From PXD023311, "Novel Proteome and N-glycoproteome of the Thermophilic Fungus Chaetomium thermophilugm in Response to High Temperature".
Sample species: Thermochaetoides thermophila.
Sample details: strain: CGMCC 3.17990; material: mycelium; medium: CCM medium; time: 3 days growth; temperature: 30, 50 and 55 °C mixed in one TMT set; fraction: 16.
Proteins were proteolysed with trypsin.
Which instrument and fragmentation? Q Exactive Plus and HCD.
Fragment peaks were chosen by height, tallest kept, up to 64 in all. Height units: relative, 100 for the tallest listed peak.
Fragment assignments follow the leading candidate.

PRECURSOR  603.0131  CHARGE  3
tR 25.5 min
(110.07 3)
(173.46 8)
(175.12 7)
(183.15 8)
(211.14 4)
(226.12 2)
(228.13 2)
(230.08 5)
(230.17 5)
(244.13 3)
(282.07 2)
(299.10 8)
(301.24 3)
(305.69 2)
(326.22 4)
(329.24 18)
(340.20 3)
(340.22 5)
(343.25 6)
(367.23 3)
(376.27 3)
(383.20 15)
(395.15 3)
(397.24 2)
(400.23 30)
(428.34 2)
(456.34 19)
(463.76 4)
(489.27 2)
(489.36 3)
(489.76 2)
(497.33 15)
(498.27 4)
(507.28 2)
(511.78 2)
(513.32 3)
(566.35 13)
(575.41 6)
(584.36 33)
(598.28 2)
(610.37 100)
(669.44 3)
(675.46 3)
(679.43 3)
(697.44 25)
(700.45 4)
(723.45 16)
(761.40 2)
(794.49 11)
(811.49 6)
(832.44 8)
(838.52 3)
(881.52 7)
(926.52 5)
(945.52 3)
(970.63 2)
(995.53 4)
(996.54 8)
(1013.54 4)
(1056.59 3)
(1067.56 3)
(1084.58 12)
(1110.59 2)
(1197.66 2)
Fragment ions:
- 175.12: y_1
- 400.23: y_4
- 513.32: y_5
- 610.37: y_6
- 305.69: y_6^2
- 723.45: y_7
- 794.49: y_8
- 881.52: y_9
- 996.54: y_10
- 1110.59: y_11
- 329.24: b_1
- 497.33: b_3
- 584.36: b_4
- 697.44: b_5
- 811.49: b_6
- 926.52: b_7
- 1013.54: b_8
- 1084.58: b_9
- 1197.66: b_10
- 383.20: y_4-NH3
- 566.35: b_4-H2O
- 679.43: b_5-H2O
- 995.53: b_8-H2O
- 1067.56: b_9-NH3
- 301.24: a_1
- 669.44: a_5
- 1056.59: a_9
- 183.15: internal-LP-CO
- 211.14: internal-LP
- 226.12: internal-PGA
- 228.13: internal-LN
- 230.08: internal-ND
- 598.28: internal-PASLND
- 230.17: cleaved tag
Suggested sequence: [TMT6plex]-VPASLNDSALPIPGAR
ID confidence: very strong, 99%
Mods: a TMT 6/10/11-plex tag on the N-terminus
Formula: C77[13C]4H136N21[15N]O24
Monoisotopic mass: 1806.0202 Da
Precursor error: -1.5 ppm
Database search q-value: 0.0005
Precursor neutral mass: 1806.017 Da
Order taken from the database: P2-A3, P13-A15